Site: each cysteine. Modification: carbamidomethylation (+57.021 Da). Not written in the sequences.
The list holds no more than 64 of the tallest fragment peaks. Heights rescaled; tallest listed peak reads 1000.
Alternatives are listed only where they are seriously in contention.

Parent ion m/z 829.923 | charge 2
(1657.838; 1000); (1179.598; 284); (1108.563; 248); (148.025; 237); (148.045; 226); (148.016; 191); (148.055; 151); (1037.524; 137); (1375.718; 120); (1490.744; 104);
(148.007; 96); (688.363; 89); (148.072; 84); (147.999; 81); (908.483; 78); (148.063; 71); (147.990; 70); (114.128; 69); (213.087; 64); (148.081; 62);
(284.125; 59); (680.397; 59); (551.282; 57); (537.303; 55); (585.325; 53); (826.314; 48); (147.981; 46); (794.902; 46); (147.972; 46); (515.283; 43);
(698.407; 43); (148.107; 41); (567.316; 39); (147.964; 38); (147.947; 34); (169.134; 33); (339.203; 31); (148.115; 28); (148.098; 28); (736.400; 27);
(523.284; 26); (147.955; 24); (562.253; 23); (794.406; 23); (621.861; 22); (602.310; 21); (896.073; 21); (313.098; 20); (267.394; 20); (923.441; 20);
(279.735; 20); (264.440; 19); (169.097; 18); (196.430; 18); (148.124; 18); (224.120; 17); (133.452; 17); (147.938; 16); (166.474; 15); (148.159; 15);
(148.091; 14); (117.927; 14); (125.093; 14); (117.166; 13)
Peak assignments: 537.303 (y(5)), 736.400 (y(7)), 908.483 (y(9)), 1037.524 (y(10)), 1108.563 (y(11)), 1179.598 (y(12)), 1375.718 (y(14)), 688.363 (y(14) 2+), 1490.744 (y(15)), 794.406 (y(16) 2+), 169.097 (b(2)), 284.125 (b(3)), 551.282 (b(6)), 923.441 (b(10)), 523.284 (a(6)), 339.203 (internal PVAA)
Interpretation: APDPVAAETAAQGPTPR[+10.0083]
Confidence: very high, 99%
Modified residues: a heavy SILAC label on R17
Chemical formula: C64[13C]6H113N17[15N]4O25
Share of listed intensity explained: 29%
Bond coverage: 9 of 16
From protein: Acyl-CoA (8-3)-desaturase (FADS1, O60427)
Protein's organism: Homo sapiens
Residues whose order the peaks leave open: P4-V5, T9-A10, A11-Q12, G13-R17

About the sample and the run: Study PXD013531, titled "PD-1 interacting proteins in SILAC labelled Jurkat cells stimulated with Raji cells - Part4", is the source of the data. The sample comes from Homo sapiens. Experimental condition: strain: Jurkat T cells with heavy-labelled Raji B cells; material: PD-1-OST affinity-purified complexes from cell lysate; extract: Strep-Tactin affinity purification. For digestion, trypsin was used. Acquisition instrument: Orbitrap Fusion Lumos. The peak lists were processed by MaxQuant, which moves fragments of known charge to their 1+ m/z.